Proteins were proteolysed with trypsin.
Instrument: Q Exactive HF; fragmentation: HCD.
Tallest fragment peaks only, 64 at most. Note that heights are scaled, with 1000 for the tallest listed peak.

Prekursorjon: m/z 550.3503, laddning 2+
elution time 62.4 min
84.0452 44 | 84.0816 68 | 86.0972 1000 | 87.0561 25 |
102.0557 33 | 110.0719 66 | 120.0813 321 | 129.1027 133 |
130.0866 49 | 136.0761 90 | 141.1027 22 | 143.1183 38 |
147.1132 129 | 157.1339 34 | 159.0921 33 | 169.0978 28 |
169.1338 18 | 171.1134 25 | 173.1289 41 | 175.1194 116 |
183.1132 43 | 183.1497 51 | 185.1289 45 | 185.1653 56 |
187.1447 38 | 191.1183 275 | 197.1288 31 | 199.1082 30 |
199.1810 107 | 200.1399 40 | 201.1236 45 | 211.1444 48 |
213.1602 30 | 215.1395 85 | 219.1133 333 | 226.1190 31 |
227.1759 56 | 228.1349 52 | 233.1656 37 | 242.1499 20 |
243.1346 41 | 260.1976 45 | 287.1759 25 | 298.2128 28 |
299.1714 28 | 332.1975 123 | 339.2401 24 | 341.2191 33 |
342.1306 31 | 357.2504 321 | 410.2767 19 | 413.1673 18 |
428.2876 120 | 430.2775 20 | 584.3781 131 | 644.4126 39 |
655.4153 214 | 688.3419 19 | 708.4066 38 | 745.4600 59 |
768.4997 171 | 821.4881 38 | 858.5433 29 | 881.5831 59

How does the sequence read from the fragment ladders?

For precursor m/z 550.3503 and charge 2+: neutral mass 1098.686 Da.

Reading from the C-terminal end, the y series starts at water plus a proton (19.018):
y1 147.1132: +128.0954 = K
y2 260.1976: +113.0844 = L/I
y3 357.2504: +97.0528 = P
y4 428.2876: +71.0372 = A
y? 584.3781: +156.0905 = a gap consistent with R, or G + V
y? 655.4153: +71.0372 = A
y? 768.4997: +113.0844 = L/I
y? 881.5831: +113.0834 = L/I
From the last y ion up to MH+: 218.11 = a gap consistent with A + F

Stepping through the b ions from the N-terminus, beginning from a proton (1.007):
b2 219.1133: +218.1060 = a gap consistent with A + F
b3 332.1975: +113.0842 = L/I

What the steps support is <gap 218.1060>LLA<gap 156.0905>APLK; they leave the rest open. Read L as L or I.

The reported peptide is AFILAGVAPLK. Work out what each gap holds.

218.1060: AF, 218.106 by calculation
156.0905: GV, 156.090 by calculation
Its calculated mass is 1098.680 Da, and the precursor gives 1098.686.

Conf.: very strong
Fragment ions:
mz,ion
147.1132,y1
260.1976,y2
357.2504,y3
428.2876,y4
584.3781,y6
655.4153,y7
768.4997,y8
881.5831,y9
219.1133,b2
332.1975,b3
129.1027,y1-H2O
130.0866,y1-NH3
339.2401,y3-H2O
410.2767,y4-H2O
191.1183,a2
141.1027,internal AP-CO
143.1183,internal VA-CO
157.1339,internal LA-CO
169.0978,internal AP
171.1134,internal VA
183.1497,internal PL-CO
185.1289,internal LA
199.1810,internal IL-CO
211.1444,internal PL
227.1759,internal IL
228.1349,internal AGV
242.1499,internal LAG
298.2128,internal ILA
299.1714,internal AGVA
341.2191,internal LAGV
84.0816,immonium K-NH3
86.0972,immonium L/I
120.0813,immonium F